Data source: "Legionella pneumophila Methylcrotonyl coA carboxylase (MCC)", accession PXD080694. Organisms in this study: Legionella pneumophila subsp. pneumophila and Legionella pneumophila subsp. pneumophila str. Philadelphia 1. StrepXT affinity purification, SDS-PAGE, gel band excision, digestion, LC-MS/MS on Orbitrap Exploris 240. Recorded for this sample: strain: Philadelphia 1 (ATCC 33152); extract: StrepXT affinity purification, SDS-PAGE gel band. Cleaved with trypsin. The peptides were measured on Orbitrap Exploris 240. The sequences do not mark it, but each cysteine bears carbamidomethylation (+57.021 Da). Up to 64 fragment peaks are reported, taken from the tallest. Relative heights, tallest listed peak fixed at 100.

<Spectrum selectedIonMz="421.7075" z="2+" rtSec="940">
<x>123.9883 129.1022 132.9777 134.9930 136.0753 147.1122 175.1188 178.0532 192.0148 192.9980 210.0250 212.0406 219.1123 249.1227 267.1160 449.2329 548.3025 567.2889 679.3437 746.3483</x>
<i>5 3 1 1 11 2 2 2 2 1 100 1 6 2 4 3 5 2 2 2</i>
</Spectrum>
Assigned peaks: y1 +K (147.1122), y4 +SQS (449.2329), y5 +V (548.3025), y6 +M (679.3437), y1-H2O (129.1022), a2 (267.1160), Y immonium (136.0753)
First choice: YMVSQSK
How sure: 90%
Formula: C36H59N9O12S | Mass error: +0.1 ppm | Intensity explained: 19% | Backbone bonds with an ion: 4 of 6 | Source protein: Cytochrome c (lpg2898, Q5ZRI3) | Protein positions: 523-529 | Species: Legionella pneumophila | Order not shown by the fragments: S4-S6